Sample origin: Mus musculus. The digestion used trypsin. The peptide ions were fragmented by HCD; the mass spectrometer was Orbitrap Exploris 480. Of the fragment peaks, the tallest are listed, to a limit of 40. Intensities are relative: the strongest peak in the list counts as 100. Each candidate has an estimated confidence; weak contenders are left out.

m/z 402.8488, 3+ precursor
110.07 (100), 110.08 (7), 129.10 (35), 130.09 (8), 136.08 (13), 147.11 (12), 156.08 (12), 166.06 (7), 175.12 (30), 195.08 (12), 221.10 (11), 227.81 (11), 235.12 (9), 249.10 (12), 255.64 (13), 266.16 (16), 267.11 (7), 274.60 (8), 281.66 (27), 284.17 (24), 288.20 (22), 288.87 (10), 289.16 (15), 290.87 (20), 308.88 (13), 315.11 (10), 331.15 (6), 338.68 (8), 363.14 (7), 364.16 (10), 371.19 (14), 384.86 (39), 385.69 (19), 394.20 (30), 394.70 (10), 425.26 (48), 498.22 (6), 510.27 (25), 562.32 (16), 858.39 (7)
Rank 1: NPHC(+57.02)TSPEHK
Reliability: high, 99%
Runners-up: nothing close
Mods: carbamidomethylation on C4 | Molecular formula: C49H75N17O17S | Calculated monoisotopic mass: 1205.5248 Da | Intensity explained: 39% | Backbone bonds with an ion: 5 of 9 | Protein: Prolow-density lipoprotein receptor-related protein 1 (Lrp1, Q91ZX7) | Observed mass: 1205.525 Da | Stretches of unproven order: N1-P2, C4-S6, P7-E8
Matched peaks:
110.07 100 Imm-H
110.08 7 unassigned
129.10 35 y1-H2O
130.09 8 y1-NH3
136.08 13 unassigned
147.11 12 y1
156.08 12 unassigned
166.06 7 unassigned
175.12 30 unassigned
195.08 12 b2-NH3
221.10 11 unassigned
227.81 11 unassigned
235.12 9 unassigned
249.10 12 unassigned
255.64 13 y4^2
266.16 16 y2-H2O
267.11 7 unassigned
274.60 8 unassigned
281.66 27 unassigned
284.17 24 y2
288.20 22 unassigned
288.87 10 unassigned
289.16 15 unassigned
290.87 20 unassigned
308.88 13 unassigned
315.11 10 unassigned
331.15 6 b3-H2O
338.68 8 unassigned
363.14 7 unassigned
364.16 10 internal-PEH
371.19 14 unassigned
384.86 39 unassigned
385.69 19 unassigned
394.20 30 unassigned
394.70 10 unassigned
425.26 48 unassigned
498.22 6 y8^2
510.27 25 y4
562.32 16 unassigned
858.39 7 y7